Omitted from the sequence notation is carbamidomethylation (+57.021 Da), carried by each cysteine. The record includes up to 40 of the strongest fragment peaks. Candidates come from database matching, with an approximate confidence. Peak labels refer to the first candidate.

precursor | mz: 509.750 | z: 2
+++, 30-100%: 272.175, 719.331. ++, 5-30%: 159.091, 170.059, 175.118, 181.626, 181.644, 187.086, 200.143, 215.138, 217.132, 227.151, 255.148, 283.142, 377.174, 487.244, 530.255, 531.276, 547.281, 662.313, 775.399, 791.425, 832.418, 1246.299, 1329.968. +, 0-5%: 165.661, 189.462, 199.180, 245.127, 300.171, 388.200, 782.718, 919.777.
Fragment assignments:
175.12 y1 +R
377.17 y3 +SD
547.28 y5 +GL
662.31 y6 +D
719.33 y7 +G
832.42 y8 +I
300.17 b2 +WI
530.26 y5-NH3
272.18 a2
159.09 imm. W
First choice: WIGDGLSDR, 0.99
Mods: none
Monoisotopic mass: 1017.4880 Da
Explained intensity: 61%
Source protein: V-type proton ATPase catalytic subunit A (VMA1, P17255)

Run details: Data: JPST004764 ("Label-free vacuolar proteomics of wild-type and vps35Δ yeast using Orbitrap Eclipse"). Species of origin: Saccharomyces cerevisiae. Experimental condition: strain: BY4741; material: isolated vacuoles; genotype: wild type; time: stationary phase. For digestion, trypsin was used. The peptide ions were fragmented by HCD; the mass spectrometer was Orbitrap Eclipse.